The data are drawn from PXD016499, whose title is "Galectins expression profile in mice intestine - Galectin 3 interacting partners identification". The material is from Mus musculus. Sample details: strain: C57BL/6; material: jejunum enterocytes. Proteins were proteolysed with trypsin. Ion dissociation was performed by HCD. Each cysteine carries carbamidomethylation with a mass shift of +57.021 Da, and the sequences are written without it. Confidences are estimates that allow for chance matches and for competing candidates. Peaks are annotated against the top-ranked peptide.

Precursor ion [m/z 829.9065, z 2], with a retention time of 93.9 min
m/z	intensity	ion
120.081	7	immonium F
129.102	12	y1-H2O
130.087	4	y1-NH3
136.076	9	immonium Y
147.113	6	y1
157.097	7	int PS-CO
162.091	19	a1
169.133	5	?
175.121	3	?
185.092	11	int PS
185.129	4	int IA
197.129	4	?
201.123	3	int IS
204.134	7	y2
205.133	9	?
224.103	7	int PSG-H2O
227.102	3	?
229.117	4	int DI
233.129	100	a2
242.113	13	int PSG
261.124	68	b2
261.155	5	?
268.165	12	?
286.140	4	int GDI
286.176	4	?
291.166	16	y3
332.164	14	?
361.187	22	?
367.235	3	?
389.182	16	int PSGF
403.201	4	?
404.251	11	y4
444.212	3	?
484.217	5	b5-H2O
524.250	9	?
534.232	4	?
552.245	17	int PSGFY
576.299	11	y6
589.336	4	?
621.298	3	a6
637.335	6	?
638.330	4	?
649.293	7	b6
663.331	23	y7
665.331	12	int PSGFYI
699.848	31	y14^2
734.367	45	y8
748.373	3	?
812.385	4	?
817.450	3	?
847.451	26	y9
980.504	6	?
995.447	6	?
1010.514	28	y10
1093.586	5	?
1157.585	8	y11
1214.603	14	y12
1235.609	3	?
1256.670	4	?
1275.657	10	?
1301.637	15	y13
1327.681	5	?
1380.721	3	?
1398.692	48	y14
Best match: [Delta:H(2)C(2)]-YAPSGFYIASGDISGK
How sure: medium
Precursor neutral mass: 1657.798 Da